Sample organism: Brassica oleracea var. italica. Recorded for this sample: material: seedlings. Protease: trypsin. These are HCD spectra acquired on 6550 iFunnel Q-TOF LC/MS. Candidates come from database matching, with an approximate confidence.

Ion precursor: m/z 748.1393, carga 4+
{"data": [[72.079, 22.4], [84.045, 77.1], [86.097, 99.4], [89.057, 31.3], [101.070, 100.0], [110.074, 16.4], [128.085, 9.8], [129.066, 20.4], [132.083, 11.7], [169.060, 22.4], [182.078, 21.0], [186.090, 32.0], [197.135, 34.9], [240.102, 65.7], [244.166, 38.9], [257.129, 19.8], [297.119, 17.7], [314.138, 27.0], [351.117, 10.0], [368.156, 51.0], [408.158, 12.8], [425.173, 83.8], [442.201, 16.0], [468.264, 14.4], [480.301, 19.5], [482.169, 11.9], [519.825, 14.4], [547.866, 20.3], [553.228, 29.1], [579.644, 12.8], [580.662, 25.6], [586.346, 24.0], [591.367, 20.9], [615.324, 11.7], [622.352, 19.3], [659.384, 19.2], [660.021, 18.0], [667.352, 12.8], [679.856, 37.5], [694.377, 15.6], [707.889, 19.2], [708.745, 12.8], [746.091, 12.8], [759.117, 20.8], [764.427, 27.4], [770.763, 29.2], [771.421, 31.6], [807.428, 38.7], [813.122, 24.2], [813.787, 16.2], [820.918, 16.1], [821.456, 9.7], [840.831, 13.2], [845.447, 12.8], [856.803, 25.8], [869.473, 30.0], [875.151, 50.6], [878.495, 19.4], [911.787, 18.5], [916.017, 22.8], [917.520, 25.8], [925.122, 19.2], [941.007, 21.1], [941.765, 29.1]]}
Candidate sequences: {"[-17.0265]-QQQGQQGQQLQQVISRIYQTATHLPK": "90%"}
PTMs: cyclisation to pyroglutamate on the N-terminus
Elemental formula: C129H209N41O41
Precursor mass error: -8.3 ppm
Explained intensity: 41%
Cleavages seen: 8 of 25
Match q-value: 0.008
Source protein: Bifunctional inhibitor/plant lipid transfer protein/seed storage helical domain-containing protein (BOLC1T03708H, A0A3P6GAV5)
Protein positions: 134-159
Residues whose order the peaks leave open: Q1-Q2, Q6-Q8, Q9-V13, S15-L24, P25-K26
Peak labels: 101.070 is immonium Q | 86.097 is immonium L/I | 425.173 is b(4) | 84.045 is a(1) | 240.102 is b(2) | 368.156 is b(3) | 244.166 is y(2) | 869.473 is y(15)-NH3^2 | 553.228 is b(5) | 764.427 is y(13)^2 | 813.122 is y(21)^3 | 72.079 is immonium V | 707.889 is y(12)^2 | 442.201 is QQGQ internal | 408.158 is b(4)-NH3 | 708.745 is y(18)^3